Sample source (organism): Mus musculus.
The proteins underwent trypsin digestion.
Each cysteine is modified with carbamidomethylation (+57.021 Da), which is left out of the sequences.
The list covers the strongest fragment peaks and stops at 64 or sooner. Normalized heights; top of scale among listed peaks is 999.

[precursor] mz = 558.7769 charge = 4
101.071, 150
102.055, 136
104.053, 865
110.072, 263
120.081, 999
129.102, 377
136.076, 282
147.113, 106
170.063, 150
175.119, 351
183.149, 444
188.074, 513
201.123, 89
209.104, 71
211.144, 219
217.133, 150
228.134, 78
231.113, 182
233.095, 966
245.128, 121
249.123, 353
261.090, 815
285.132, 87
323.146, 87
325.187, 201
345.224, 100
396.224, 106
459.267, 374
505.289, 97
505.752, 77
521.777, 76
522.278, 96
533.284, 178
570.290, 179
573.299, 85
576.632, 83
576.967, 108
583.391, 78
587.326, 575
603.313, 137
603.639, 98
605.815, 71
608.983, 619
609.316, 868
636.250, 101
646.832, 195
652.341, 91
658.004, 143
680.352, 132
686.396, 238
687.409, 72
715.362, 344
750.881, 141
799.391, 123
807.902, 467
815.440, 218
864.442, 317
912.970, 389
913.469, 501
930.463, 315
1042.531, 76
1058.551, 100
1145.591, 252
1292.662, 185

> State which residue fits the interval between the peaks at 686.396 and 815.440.
The match is glutamate (E): gap 129.044, residue mass 129.043.

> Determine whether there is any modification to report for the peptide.
No, none.

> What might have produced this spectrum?
1. MEFPLNAHFSKDEVQNAVR (0.99)

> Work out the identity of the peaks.
175.119 y1, 345.224 y3, 459.267 y4, 587.326 y5, 686.396 y6, 815.440 y7, 930.463 y8, 1058.551 y9, 1145.591 y10, 573.299 y10 2+, 1292.662 y11, 646.832 y11 2+, 715.362 y12 2+, 750.881 y13 2+, 807.902 y14 2+, 864.442 y15 2+, 576.632 y15 3+, 912.970 y16 2+, 608.983 y16 3+, 658.004 y17 3+, 261.090 b2, 799.391 y14-NH3 2+, 233.095 a2, 183.149 int. PL-CO, 209.104 int. AH, 211.144 int. PL, 217.133 int. FP-CO, 228.134 int. LN, 245.128 int. FP, 285.132 int. HF, 323.146 int. NAH, 325.187 int. PLN, 396.224 int. PLNA, 533.284 int. PLNAH, 680.352 int. PLNAHF, 101.071 immonium Q, 102.055 immonium E, 104.053 immonium M, 110.072 immonium H, 120.081 immonium F, 576.967 y15 3+ isotope, 609.316 y16 3+ isotope, 913.469 y16 2+ isotope

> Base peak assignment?
Identity of m/z 120.081: immonium F - the immonium ion of phenylalanine.

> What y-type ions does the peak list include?
y1, y3, y4, y5, y6, y7, y8, y9, y10, y11, y12, y13, y14, y15, y16 and y17.

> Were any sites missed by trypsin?
Uncut after K11; total 1.

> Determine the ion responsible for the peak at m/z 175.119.
At m/z 175.119 the ion is y1, which denotes the last residue (R), charge 1+.